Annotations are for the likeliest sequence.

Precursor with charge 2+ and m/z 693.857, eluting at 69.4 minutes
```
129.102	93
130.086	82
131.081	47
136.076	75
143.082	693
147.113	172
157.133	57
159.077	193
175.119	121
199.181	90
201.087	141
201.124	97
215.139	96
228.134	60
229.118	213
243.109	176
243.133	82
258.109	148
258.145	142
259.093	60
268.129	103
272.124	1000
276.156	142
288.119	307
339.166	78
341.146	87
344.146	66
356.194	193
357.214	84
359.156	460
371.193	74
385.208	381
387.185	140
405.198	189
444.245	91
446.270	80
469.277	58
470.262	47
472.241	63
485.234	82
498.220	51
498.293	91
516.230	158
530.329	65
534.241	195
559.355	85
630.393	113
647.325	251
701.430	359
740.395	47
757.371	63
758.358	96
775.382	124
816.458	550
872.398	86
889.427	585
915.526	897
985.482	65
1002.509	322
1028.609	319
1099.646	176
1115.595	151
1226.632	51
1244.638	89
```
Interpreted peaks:
mz,ion
129.102,y1-H2O
130.086,y1-NH3
143.082,b1
147.113,y1
215.139,int(EL-CO)
228.134,int(LN)
243.109,int(NQ)
243.133,int(EL)
258.145,y2-H2O
259.093,int(EE)
272.124,b2
276.156,y2
356.194,int(LNQ)
357.214,a3
371.193,int(QLE)
385.208,b3
387.185,y3-H2O
405.198,y3
469.277,int(LLNQ)
470.262,int(ELLN)
485.234,int(NQLE)
498.293,b4
516.230,y4-H2O
534.241,y4
647.325,y5
740.395,b6
757.371,y6-H2O
758.358,y6-NH3
775.382,y6
872.398,y7-NH3
889.427,y7
985.482,y8-NH3
1002.509,y8
1115.595,y9
1226.632,y10-H2O
1244.638,y10
Rank 1: (carb)-VELLNQLEEEK
Probability correct: 99%
Modifications: carbamylation on the N-terminus; Calculated mass: 1385.7038 Da; Explained intensity: 56%; Bond coverage: 10 of 10; From protein: CAP-Gly domain-containing linker protein 1 (CLIP1, P30622); Position in protein: 425-435; Species: Homo sapiens; Order taken from the database: none

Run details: The specimen is from Homo sapiens. The enzyme used for digestion was trypsin. Spectra were acquired by HCD fragmentation.